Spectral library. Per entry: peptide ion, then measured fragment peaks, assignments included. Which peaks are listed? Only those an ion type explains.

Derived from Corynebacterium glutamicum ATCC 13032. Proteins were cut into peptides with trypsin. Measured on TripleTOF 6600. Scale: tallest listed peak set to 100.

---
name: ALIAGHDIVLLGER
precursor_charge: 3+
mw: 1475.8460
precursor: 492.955
ions:
- [110.074, 36, "immonium H"]
- [175.118, 91, "y1"]
- [185.131, 27, "b2"]
- [361.183, 27, "y3"]
- [457.242, 36, "y4-NH3"]
- [587.351, 100, "y5"]
- [678.344, 47, "b7"]
- [686.429, 35, "y6"]
- [791.433, 18, "b8"]
- [914.533, 64, "y8"]
Confidence: 99%

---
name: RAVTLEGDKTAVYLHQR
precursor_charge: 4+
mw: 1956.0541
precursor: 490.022
ions:
- [102.056, 28, "immonium E"]
- [110.072, 63, "immonium H"]
- [112.087, 9, "immonium R-NH3"]
- [136.077, 87, "immonium Y"]
- [157.109, 14, "y1-H2O"]
- [175.119, 51, "y1"]
- [211.119, 13, "b2-NH3"]
- [228.144, 22, "b2"]
- [244.129, 10, "int(DK)"]
- [251.152, 17, "int(LH)"]
- [266.124, 25, "int(HQ)"]
- [272.160, 11, "int(AVT)"]
- [286.153, 27, "y2-NH3"]
- [299.219, 29, "a3"]
- [303.177, 56, "y2"]
- [327.214, 35, "b3"]
- [334.176, 9, "int(AVY)"]
- [400.267, 36, "a4"]
- [410.249, 49, "b4-H2O"]
- [423.208, 29, "y3-NH3"]
- [428.261, 98, "b4"]
- [440.235, 100, "y3"]
- [513.348, 59, "a5"]
- [536.293, 16, "b10^2+"]
- [541.345, 60, "b5"]
- [553.318, 76, "y4"]
- [642.391, 25, "a6"]
- [670.386, 39, "b6"]
- [716.383, 100, "y5"]
- [727.408, 20, "b7"]
- [798.421, 11, "y6-NH3"]
- [815.449, 44, "y6"]
- [842.432, 78, "b8"]
- [886.489, 51, "y7"]
- [987.529, 43, "y8"]
- [1053.565, 12, "b10-H2O"]
Confidence: 99%

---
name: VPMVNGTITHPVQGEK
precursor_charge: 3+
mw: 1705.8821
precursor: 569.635
ions:
- [104.053, 9, "immonium M"]
- [110.073, 37, "immonium H"]
- [129.104, 19, "y1-H2O"]
- [130.087, 12, "y1-NH3"]
- [147.115, 10, "y1"]
- [169.135, 13, "a2"]
- [197.130, 20, "b2"]
- [201.109, 28, "int(PM-CO)"]
- [229.102, 28, "int(PM)"]
- [235.121, 7, "int(HP)"]
- [273.121, 6, "int(NGT)"]
- [315.134, 9, "int(QGE)"]
- [325.187, 9, "int(PVQ)"]
- [328.163, 10, "b3"]
- [333.179, 13, "y3"]
- [443.226, 10, "y4-H2O"]
- [444.213, 17, "y4-NH3"]
- [461.242, 19, "y4"]
- [511.253, 9, "int(PVQGE)"]
- [560.309, 8, "y5"]
- [657.353, 100, "y6"]
- [776.405, 16, "y7-H2O"]
- [794.417, 16, "y7"]
- [895.462, 25, "y8"]
- [1008.544, 7, "y9"]
- [1166.630, 6, "y11"]
- [1262.649, 6, "y12-H2O"]
Confidence: 99%